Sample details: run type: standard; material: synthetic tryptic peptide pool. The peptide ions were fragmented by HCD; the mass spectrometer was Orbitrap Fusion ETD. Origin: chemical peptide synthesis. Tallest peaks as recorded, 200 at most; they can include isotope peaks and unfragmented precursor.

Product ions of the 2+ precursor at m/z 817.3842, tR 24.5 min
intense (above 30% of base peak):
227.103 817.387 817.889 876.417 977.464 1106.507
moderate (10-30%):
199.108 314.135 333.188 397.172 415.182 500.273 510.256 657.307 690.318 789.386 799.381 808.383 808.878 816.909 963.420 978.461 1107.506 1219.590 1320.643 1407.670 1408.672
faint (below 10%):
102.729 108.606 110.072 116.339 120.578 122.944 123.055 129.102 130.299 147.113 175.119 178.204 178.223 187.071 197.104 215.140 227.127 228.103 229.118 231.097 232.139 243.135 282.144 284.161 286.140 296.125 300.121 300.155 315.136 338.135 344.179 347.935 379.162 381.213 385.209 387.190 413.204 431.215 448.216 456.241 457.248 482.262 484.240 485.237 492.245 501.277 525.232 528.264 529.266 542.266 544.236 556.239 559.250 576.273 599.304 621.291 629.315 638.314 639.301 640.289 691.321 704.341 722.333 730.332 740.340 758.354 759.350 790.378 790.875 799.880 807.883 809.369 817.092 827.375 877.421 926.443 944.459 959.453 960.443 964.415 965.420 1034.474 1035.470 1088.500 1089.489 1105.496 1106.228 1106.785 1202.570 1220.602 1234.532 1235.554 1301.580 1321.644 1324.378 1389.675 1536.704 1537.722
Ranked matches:
1. PESTLETSVNQDTGR | 0.99
Modified residues: none
Molecular formula: C65H108N20O29
Monoisotopic mass: 1632.7591 Da
Mass error: -3.2 ppm
Share of listed intensity explained: 84%
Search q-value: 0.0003
Neutral mass: 1632.754 Da
Ions assigned:
| m/z | ion |
|---|---|
| 175.119 | y1 |
| 199.108 | a2 |
| 215.140 | internal TL |
| 227.103 | b2 |
| 228.103 | b2 13C |
| 231.097 | internal ET |
| 232.139 | y2 |
| 243.135 | internal LE |
| 286.140 | a3 |
| 296.125 | b3-H2O |
| 314.135 | b3 |
| 315.136 | b3 13C |
| 333.188 | y3 |
| 344.179 | internal TLE |
| 387.190 | a4 |
| 397.172 | b4-H2O |
| 415.182 | b4 |
| 431.215 | internal ESTL |
| 448.216 | y4 |
| 500.273 | a5 |
| 501.277 | a5 13C |
| 510.256 | b5-H2O |
| 528.264 | b5 |
| 529.266 | b5 13C |
| 559.250 | y5-NH3 |
| 576.273 | y5 |
| 629.315 | a6 |
| 639.301 | b6-H2O |
| 657.307 | b6 |
| 690.318 | y6 |
| 691.321 | y6 13C |
| 704.341 | y13++ |
| 740.340 | b7-H2O |
| 758.354 | b7 |
| 759.350 | b7 13C |
| 789.386 | y7 |
| 790.378 | y7 13C |
| 808.383 | precursor-H2O++ |
| 808.878 | precursor-H2O++ 13C |
| 809.369 | precursor-H2O++ 13C2 |
| 817.387 | precursor++ |
| 817.889 | precursor++ 13C |
| 827.375 | b8-H2O |
| 876.417 | y8 |
| 877.421 | y8 13C |
| 926.443 | b9-H2O |
| 944.459 | b9 |
| 959.453 | y9-H2O |
| 960.443 | y9-NH3 |
| 977.464 | y9 |
| 978.461 | y9 13C |
| 1088.500 | y10-H2O |
| 1089.489 | y10-NH3 |
| 1106.507 | y10 |
| 1107.506 | y10 13C |
| 1202.570 | y11-NH3 |
| 1219.590 | y11 |
| 1220.602 | y11 13C |
| 1301.580 | b12 |
| 1320.643 | y12 |
| 1321.644 | y12 13C |
| 1389.675 | y13-H2O |
| 1407.670 | y13 |
| 1408.672 | y13 13C |
| 1536.704 | y14 |
| 1537.722 | y14 13C |